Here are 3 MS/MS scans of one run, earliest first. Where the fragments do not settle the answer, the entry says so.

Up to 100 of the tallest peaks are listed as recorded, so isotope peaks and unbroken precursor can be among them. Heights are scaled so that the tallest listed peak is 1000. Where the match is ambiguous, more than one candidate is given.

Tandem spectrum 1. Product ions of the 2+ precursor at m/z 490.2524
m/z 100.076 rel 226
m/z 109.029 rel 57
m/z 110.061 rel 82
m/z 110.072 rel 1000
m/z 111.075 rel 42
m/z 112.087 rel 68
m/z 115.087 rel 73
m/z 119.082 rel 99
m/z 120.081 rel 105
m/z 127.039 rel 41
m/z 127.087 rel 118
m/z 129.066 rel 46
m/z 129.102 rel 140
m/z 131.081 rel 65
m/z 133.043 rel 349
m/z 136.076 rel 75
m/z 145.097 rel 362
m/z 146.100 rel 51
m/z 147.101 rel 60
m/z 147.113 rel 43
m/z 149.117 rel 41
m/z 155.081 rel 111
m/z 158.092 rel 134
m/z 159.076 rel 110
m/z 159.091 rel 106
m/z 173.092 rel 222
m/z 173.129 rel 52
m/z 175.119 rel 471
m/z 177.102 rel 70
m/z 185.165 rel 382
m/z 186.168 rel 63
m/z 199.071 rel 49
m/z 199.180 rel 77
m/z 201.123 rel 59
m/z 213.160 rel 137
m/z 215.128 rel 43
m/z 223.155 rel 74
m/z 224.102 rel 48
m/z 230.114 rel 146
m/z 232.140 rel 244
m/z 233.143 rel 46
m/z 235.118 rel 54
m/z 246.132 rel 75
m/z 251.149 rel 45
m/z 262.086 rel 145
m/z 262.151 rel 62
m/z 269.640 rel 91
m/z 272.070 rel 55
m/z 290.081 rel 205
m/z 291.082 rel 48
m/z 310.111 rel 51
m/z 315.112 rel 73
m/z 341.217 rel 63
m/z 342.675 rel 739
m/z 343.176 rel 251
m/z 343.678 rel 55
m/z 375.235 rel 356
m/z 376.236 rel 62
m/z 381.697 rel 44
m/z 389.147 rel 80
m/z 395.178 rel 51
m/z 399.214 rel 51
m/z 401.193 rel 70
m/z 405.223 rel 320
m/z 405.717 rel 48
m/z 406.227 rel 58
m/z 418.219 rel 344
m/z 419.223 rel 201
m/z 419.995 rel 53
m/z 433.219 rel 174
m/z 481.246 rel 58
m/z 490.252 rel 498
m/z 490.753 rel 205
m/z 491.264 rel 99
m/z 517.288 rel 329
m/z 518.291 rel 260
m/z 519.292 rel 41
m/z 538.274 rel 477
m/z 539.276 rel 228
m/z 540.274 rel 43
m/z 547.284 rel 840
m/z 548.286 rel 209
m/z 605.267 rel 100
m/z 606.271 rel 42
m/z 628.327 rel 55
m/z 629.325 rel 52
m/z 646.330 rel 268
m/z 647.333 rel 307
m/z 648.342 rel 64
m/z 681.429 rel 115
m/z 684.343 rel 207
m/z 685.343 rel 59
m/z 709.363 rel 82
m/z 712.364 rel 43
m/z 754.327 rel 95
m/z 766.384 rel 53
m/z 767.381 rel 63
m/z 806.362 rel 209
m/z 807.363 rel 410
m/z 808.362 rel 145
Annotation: [(175.12, "y1"), (262.15, "y2"), (375.24, "y3"), (547.28, "y5"), (684.34, "y6"), (342.68, "y6++"), (399.21, "y7++"), (433.22, "b4"), (605.27, "b6"), (158.09, "y1-NH3"), (155.08, "a2"), (405.22, "a4"), (481.25, "p-H2O++"), (490.25, "p++"), (110.07, "imm H"), (112.09, "imm R-NH3"), (111.08, "imm H isotope"), (343.18, "y6++ isotope"), (343.68, "y6++ 2nd isotope"), (376.24, "y3 isotope"), (406.23, "a4 isotope"), (490.75, "p++ isotope"), (548.29, "y5 isotope"), (606.27, "b6 isotope"), (685.34, "y6 isotope")]
Top hit: [Gln->pyro-Glu]-QALHGDLSR (favoured)
Probable co-eluting peptide: ATC[Carbamidomethyl]EVWGR (2+), giving b2 173.09, y2 232.14, y3 418.22, y4 517.29, y5 646.33, y6 806.36

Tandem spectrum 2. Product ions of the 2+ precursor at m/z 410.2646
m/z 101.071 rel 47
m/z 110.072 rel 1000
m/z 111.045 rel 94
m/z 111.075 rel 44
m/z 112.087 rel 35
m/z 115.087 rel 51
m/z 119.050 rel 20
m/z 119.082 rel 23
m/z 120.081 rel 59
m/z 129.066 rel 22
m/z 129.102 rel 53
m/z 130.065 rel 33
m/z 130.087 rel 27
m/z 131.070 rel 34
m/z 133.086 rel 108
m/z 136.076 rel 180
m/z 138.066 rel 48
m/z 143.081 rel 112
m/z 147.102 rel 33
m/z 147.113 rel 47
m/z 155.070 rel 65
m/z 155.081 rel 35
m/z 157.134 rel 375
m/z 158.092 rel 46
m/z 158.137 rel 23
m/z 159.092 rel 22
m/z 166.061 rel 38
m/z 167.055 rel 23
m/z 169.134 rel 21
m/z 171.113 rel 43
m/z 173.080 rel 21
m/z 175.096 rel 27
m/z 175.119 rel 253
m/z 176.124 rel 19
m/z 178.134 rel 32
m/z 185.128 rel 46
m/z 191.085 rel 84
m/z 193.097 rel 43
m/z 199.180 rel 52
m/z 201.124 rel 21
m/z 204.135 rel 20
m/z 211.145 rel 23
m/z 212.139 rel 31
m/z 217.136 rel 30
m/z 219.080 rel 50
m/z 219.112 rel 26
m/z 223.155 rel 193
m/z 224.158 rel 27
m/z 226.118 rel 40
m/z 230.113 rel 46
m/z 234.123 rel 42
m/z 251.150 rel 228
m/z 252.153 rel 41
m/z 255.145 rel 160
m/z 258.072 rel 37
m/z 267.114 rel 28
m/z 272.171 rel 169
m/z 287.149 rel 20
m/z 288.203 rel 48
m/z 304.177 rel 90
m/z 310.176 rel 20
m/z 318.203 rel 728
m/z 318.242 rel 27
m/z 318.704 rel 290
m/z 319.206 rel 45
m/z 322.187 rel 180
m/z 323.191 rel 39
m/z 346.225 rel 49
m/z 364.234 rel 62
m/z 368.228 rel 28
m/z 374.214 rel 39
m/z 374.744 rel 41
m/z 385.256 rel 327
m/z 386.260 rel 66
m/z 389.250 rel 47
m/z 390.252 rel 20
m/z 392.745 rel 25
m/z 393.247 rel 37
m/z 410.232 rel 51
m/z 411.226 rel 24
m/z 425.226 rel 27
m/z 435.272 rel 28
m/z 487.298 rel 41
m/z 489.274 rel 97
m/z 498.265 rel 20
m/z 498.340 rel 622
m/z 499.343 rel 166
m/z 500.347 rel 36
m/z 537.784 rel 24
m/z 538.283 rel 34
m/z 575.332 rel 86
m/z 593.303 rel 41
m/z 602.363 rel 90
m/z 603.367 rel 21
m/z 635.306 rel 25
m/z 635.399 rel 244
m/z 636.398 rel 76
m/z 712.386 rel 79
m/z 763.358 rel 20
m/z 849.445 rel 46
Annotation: [(175.12, "y1"), (272.17, "y2"), (385.26, "y3"), (498.34, "y4"), (635.40, "y5"), (318.20, "y5++"), (374.74, "y6++"), (185.13, "b2"), (322.19, "b3"), (435.27, "b4"), (158.09, "y1-NH3"), (255.15, "y2-NH3"), (368.23, "y3-NH3"), (304.18, "b3-H2O"), (157.13, "a2"), (223.16, "int. LH-CO"), (251.15, "int. LH"), (364.23, "int. LHL"), (110.07, "imm H"), (112.09, "imm R-NH3"), (111.08, "imm H isotope"), (158.14, "a2 isotope"), (176.12, "y1 isotope"), (224.16, "int. LH-CO isotope"), (252.15, "int. LH isotope"), (318.70, "y5++ isotope"), (319.21, "y5++ 2nd isotope"), (323.19, "b3 isotope"), (386.26, "y3 isotope"), (499.34, "y4 isotope"), (500.35, "y4 2nd isotope"), (636.40, "y5 isotope")]
Top hit: ALHLLPR (probable)
Calculated monoisotopic mass: 818.5127 Da
Probable co-eluting peptide: LPTQQPQHHWTLR (4+), giving b2 211.15, y2 288.20, y3 389.25, y4 575.33, y5 712.39, y6 849.45

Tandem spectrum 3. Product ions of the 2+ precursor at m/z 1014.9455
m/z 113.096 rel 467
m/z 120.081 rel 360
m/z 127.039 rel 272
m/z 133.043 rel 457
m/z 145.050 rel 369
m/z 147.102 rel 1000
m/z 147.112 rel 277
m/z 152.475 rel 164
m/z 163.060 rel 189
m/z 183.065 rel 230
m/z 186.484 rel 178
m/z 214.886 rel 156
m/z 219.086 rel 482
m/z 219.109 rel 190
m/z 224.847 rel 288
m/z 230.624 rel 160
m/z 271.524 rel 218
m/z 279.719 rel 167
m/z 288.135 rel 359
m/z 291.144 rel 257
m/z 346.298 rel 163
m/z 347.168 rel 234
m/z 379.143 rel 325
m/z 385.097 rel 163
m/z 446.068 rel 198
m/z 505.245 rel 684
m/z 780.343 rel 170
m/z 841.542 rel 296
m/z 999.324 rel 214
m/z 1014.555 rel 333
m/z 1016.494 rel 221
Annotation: no assignments
Top hit: unknown

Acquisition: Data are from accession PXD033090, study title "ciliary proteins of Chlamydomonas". This sample is of Chlamydomonas reinhardtii origin. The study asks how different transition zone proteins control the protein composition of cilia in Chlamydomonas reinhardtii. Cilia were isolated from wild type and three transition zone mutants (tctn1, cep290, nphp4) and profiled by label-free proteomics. Sample conditions: strain: 21gr (CC-1690, mt+); genotype: wild type; material: cilia. The protease used was trypsin. Spectra from Q Exactive HF, fragmentation method HCD.